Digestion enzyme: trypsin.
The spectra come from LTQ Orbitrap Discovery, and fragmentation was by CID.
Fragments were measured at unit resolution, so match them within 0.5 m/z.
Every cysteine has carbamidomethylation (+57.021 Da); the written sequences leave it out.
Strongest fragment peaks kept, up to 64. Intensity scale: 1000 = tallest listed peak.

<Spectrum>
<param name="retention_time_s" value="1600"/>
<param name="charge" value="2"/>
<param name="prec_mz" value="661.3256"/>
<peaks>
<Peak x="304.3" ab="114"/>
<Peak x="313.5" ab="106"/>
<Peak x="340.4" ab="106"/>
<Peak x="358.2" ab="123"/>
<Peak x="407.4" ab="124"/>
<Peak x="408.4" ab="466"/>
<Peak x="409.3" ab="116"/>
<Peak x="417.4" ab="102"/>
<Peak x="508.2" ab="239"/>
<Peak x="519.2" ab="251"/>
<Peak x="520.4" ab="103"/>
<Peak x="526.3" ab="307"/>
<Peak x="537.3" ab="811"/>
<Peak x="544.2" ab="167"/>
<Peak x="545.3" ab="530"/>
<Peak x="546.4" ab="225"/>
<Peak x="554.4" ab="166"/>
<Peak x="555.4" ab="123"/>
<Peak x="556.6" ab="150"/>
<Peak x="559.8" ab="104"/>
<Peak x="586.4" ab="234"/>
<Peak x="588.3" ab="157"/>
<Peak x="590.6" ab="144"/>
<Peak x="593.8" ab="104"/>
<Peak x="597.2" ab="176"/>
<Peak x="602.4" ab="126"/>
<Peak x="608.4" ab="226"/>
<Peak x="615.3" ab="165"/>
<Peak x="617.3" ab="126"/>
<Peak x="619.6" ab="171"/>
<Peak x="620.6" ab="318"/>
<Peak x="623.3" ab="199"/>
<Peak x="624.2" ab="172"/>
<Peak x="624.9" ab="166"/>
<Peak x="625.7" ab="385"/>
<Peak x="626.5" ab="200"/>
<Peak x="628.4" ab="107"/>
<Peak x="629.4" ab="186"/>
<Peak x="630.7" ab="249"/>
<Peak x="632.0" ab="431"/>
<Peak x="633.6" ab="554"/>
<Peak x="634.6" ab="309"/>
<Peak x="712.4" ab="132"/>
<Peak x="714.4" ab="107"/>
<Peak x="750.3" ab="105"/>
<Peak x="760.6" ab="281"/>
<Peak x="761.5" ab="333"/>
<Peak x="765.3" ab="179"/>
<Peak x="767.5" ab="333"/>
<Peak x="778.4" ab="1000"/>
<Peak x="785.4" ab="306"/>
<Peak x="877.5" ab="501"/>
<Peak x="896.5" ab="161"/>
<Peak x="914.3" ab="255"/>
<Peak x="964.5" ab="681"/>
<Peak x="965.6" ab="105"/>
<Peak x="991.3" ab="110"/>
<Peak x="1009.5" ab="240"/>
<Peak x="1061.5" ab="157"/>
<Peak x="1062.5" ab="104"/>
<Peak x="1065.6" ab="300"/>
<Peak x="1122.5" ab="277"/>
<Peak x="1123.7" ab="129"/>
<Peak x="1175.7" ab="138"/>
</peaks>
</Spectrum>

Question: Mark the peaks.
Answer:
y3 +M[Oxidation]NK: 408.4
y4 +E: 537.3
y6 +QI: 778.4
y7 +V: 877.5
y8 +S: 964.5
y9 +T: 1065.6
y12 2+ +GGA: 625.7
b5: 358.2
b9: 785.4
b11 +EM[Oxidation]: 1061.5
b7-H2O: 526.3
b10-H2O: 896.5
b12 or y11-H2O: 1175.7
y3 iso1: 409.3
y8 iso1: 965.6
b11 iso1: 1062.5

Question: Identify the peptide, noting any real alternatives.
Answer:
1) AGGATSVQIEM[Oxidation]NK | 99%

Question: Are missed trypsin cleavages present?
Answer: No missed sites.

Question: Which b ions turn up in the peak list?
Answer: b5, b9 and b11.

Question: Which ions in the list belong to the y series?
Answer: y3, y4, y6, y7, y8, y9 and y12.

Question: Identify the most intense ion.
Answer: That's y6 at m/z 778.4, in other words the last 6 residues (QIEMNK), charge 1+.